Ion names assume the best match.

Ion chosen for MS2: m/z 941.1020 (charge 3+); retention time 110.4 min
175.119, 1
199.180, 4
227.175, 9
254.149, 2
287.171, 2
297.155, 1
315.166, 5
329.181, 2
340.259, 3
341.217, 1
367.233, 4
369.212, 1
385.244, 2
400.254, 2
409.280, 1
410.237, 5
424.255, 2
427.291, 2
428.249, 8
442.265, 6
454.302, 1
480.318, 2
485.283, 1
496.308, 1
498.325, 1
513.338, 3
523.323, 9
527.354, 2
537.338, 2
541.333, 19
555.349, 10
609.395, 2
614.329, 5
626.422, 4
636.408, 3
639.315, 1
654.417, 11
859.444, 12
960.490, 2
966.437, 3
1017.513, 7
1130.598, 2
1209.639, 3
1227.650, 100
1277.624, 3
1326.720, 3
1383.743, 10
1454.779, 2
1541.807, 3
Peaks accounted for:
y1 175.119
y14++ 639.315
y11 966.437
y14 1277.624
Matches:
1. SYNMSPTSNSSFQIPTIGSGGGFGGQSR | toss-up
2. QGGRGGASDGTAGGGSFGGGRGGGAQGGFGGPGR | long shot
Likely interfering peptide: IIISAGVPLGTPGATNMIR (2+, m/z 941.04): b2 227.175, b3 340.259, b4 427.291, b5 498.325, b6 555.349, b7 654.417, y8 859.444, y9 960.490, y10 1017.513, y11 1130.598, y12 1227.650, y13 1326.720, y14 1383.743, y15 1454.779, y16 1541.807

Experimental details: Cleavage enzyme: trypsin. The mass spectrometer used was Orbitrap Exploris 480, with HCD as the fragmentation method.